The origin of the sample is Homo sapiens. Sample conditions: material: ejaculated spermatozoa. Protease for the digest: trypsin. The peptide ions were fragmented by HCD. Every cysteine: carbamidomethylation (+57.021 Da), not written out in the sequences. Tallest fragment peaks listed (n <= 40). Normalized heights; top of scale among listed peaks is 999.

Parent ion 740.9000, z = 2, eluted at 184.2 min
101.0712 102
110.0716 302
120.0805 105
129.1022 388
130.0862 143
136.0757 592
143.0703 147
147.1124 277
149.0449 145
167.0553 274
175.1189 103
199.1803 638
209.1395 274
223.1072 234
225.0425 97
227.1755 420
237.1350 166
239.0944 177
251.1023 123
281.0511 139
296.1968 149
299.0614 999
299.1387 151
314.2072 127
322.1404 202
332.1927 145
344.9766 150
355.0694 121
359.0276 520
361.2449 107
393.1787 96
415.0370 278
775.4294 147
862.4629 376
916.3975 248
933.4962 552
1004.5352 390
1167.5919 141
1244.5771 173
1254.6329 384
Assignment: ILSYAASSQQATLK
Certainty: probable, 90%
Error: -5.3 ppm
Observed mass: 1479.785 Da
Order not fixed by the main ion series: S8-A11, T12-L13
What each peak is: y1 (147.1124), y3 (361.2449), y7 (775.4294), y8 (862.4629), y9 (933.4962), y10 (1004.5352), y11 (1167.5919), y12 (1254.6329), b2 (227.1755), b3 (314.2072), y1-H2O (129.1022), y1-NH3 (130.0862), b3-H2O (296.1968), a2 (199.1803), internal SY-CO (223.1072), internal SY (251.1023), internal SYA (322.1404), internal SYAA (393.1787), immonium Q (101.0712), immonium Y (136.0757)